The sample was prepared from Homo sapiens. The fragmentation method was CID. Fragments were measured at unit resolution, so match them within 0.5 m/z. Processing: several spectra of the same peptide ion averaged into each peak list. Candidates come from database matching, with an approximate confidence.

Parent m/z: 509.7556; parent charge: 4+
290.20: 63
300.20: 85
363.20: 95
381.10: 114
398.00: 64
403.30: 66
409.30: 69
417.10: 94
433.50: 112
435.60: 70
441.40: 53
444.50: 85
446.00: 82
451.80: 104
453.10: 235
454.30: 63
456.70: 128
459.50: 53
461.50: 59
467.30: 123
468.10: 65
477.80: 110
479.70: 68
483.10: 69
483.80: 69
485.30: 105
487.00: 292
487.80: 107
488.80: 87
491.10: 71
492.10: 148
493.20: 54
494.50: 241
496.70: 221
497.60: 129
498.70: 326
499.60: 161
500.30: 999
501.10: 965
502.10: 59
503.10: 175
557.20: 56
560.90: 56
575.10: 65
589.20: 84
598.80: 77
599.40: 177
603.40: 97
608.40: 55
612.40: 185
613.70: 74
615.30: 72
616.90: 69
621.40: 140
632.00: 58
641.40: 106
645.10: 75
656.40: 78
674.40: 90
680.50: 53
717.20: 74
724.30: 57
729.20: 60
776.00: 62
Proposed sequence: LDKVSWEEVKNEM(+15.99)VGEK [0.95]
Modifications: oxidation on M13
Chemical formula: C88H142N22O31S
Stretches of unproven order: L1-S5, W6-E8, V9-K17
Annotation: [(498.70, "y(12)+++"), (494.50, "b(8)++")]